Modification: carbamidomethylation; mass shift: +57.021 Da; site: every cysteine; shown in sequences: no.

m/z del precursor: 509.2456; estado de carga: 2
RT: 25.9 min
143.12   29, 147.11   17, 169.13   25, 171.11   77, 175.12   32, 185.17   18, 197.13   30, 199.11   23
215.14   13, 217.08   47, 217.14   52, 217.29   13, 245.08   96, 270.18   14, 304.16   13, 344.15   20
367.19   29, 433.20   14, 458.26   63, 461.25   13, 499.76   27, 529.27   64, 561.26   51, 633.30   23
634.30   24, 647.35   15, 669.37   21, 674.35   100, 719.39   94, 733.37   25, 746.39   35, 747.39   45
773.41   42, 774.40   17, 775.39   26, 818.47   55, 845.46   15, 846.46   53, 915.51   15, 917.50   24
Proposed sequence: DEVLQEER
Confidence: 99%
Elemental formula: C41H68N12O18
Intensity explained: 30%
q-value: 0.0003
Protein: Golgin B1 (GOLGB1, A0AAA9SMB5)
Residues: 78-85
Organism: Bos taurus
Observed mass: 1016.477 Da
Stretches of unproven order: D1-E2
Peaks accounted for:
* 175.12 = y_1 +R
* 304.16 = y_2 +E
* 433.20 = y_3 +E
* 561.26 = y_4 +Q
* 674.35 = y_5 +L
* 773.41 = y_6 +V
* 245.08 = b_2 +DE
* 344.15 = b_3 +V
* 217.08 = a_2

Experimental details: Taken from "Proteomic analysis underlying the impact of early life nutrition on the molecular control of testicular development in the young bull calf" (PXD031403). The sample is from Bos taurus. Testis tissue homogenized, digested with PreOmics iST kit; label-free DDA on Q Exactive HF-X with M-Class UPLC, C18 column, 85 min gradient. Recorded for this sample: material: testes parenchyma. The sample was digested using trypsin. The technique used to fragment the peptides was HCD.